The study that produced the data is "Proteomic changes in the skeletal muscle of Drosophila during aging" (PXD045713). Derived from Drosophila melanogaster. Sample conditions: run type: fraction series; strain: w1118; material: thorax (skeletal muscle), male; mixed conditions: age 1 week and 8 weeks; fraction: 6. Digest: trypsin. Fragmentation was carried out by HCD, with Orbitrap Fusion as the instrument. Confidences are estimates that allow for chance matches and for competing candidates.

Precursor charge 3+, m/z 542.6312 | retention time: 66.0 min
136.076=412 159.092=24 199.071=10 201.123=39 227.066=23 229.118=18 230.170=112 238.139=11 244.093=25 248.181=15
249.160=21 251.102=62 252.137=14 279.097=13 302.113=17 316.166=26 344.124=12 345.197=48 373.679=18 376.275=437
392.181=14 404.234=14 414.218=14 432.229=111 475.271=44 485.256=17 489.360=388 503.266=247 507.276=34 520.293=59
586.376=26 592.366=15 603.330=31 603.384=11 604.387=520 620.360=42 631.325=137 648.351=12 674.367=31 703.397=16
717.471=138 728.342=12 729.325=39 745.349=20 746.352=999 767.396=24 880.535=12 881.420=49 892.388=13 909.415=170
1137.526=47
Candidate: [TMT6plex]-DSAQDYLDIK[TMT6plex] (confidence 0.99)
Precursor error: +0.2 ppm
Backbone bonds with an ion: 9 of 9
Protein: Tetraspanin (Tsp42El, Q7K527)
Observed mass: 1624.872 Da
Residues whose order the peaks leave open: none
Marked peaks: y1 376.275; y2 489.360; y3 604.387; y4 717.471; y5 880.535; b1 345.197; b2 432.229; b3 503.266; b4 631.325; b5 746.352; b6 909.415; b8 1137.526; y3-H2O 586.376; b2-H2O 414.218; b3-H2O 485.256; b5-H2O 728.342; b5-NH3 729.325; b6-NH3 892.388; a2 404.234; a3 475.271; a4 603.330; a6 881.420; int(LD-CO) 201.123; int(LD) 229.118; int(QD) 244.093; int(DY-CO) 251.102; int(DY) 279.097; int(DYL) 392.181; imm. Y 136.076; tag ion 230.170